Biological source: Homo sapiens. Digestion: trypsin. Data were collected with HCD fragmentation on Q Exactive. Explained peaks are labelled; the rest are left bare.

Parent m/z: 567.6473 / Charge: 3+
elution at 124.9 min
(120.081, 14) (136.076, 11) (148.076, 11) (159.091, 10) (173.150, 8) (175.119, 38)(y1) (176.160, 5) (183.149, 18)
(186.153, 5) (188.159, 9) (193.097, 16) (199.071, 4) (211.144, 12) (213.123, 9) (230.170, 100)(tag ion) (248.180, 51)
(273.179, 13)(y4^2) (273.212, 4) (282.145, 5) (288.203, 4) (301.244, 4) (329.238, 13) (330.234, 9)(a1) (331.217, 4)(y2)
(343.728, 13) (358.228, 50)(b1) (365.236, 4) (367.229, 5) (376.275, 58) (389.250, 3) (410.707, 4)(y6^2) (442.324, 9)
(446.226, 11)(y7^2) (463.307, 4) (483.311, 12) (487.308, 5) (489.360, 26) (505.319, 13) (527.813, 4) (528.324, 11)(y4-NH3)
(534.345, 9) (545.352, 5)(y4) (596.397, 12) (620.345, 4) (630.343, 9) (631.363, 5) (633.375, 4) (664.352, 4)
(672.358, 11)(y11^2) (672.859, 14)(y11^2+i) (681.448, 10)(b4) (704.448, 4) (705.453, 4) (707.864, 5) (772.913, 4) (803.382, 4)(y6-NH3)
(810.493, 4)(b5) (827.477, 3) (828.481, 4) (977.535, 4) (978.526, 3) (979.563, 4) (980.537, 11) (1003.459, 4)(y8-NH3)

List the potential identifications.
{"(tmt)-QPLLEAC(cam)DTLRR": 0.99}

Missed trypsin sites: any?
Missed cleavage count: 1; located after R11.